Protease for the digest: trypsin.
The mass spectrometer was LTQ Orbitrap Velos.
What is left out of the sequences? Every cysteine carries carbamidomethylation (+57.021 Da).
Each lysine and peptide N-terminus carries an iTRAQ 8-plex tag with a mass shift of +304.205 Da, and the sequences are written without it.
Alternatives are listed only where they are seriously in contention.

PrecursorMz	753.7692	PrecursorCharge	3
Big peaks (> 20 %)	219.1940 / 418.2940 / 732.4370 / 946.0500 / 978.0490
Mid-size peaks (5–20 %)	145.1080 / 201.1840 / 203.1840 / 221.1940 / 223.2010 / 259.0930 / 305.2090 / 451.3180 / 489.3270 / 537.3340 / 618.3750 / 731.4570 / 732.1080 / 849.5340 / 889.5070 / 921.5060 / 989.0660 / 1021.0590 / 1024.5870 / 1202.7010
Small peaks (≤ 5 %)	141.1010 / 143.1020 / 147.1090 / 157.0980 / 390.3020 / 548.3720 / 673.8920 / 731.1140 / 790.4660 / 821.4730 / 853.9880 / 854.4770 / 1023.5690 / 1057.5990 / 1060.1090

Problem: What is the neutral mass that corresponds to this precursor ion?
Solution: 2258.286 Da, from (m/z − 1.00728) × 3.

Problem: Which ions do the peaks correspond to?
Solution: 451.32: y1 +K, 849.53: y5, 821.47: y12++, 921.51: y14++ +AQ[Deamidated], 418.29: b1 +I, 489.33: b2 +A, 618.38: b3 +Q[Deamidated], 790.47: b5 +TA, 854.48: b13++, 889.51: y14-CH4SO++, 390.30: a1, 732.44: precursor-CH4SO+++

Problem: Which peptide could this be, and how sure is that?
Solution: IAQ[Deamidated]TAGM[Oxidation]FIRPLSTK
Confidence: confident

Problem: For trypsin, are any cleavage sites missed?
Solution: None.

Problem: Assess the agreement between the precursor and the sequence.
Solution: Calc. m/z 753.7712, error -2.7 ppm.